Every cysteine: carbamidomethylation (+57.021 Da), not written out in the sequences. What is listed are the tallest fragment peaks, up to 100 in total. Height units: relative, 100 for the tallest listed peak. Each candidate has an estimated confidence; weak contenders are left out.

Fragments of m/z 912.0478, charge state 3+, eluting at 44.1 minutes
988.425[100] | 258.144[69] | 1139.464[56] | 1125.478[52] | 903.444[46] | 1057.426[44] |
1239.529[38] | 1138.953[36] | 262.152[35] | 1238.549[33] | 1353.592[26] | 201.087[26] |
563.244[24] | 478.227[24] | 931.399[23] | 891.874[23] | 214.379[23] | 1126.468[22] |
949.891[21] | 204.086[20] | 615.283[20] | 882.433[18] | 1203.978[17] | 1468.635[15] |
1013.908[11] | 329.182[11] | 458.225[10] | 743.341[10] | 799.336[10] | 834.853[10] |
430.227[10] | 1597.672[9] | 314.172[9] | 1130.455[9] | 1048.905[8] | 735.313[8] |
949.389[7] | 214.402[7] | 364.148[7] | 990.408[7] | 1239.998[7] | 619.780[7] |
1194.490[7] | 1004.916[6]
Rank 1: SGIAEYSEDNAEDDLHGGMQHSQ(deam)SR (98%)
PTMs: deamidation on Q23
Chemical formula: C109H164N34O47S
Monoisotopic mass: 2733.1209 Da
Precursor error: +0.3 ppm
Bonds covered: 19 of 24
Protein match: Uncharacterized protein (DPMN_117771, A0A9D4JPL9)
Protein positions: 605-629
Taxon: Dreissena polymorpha
Order taken from the database: S1-I3, G18-M19, S22-Q23, S24-R25
Peak annotations:
201.087 → internal AE
258.144 → b3+
262.152 → y2+
314.172 → internal IAE
329.182 → b4+
364.148 → internal AEY
430.227 → a5+
458.225 → b5+
478.227 → y4+
563.244 → y10++
615.283 → y5+
619.780 → y11++
743.341 → y6+
799.336 → y14++
834.853 → y15++
891.874 → y16++
931.399 → y8+
949.389 → y17++
988.425 → y9+
1013.908 → y18++
1048.905 → y19-NH3++
1057.426 → y19++
1125.478 → y10+
1130.455 → y20-NH3++
1138.953 → y20++
1353.592 → y12+
1468.635 → y13+
1597.672 → y14+

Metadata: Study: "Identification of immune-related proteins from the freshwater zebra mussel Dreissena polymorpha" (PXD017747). The sample originates from Dreissena polymorpha. The protease used was trypsin. The instrument used was Q Exactive HF.